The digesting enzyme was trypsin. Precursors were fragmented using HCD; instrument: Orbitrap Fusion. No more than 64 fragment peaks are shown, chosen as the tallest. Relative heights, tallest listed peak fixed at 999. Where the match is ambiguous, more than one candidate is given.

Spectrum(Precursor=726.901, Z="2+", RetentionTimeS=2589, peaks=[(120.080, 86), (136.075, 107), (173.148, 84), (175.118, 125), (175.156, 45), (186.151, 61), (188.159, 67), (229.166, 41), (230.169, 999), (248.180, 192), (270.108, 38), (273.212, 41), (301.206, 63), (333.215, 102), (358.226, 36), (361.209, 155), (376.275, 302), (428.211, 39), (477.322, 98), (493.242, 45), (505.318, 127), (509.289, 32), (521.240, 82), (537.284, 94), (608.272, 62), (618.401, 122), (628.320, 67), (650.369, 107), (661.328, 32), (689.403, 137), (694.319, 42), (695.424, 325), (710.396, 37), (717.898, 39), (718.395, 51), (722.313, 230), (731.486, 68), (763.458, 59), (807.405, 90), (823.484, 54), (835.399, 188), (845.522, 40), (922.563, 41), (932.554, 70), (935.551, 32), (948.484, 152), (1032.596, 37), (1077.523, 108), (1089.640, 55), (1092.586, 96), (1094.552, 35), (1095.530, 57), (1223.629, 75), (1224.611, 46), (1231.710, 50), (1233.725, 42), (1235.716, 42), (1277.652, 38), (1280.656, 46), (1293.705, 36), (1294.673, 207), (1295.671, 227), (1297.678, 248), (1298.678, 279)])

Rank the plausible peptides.
[TMT6plex]-MC[Carbamidomethyl]SNLLEK[TMT6plex]
Conf.: 99%

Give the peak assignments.
230.169 cleaved tag
333.215 a1
361.209 b1
376.275 y1
493.242 a2
505.318 y2
521.240 b2
608.272 b3
618.401 y3
694.319 a4
717.898 precursor-H2O^2
718.395 precursor-H2O^2 13C
722.313 b4
731.486 y4
807.405 a5
835.399 b5
845.522 y5
932.554 y6
948.484 b6
1077.523 b7
1092.586 y7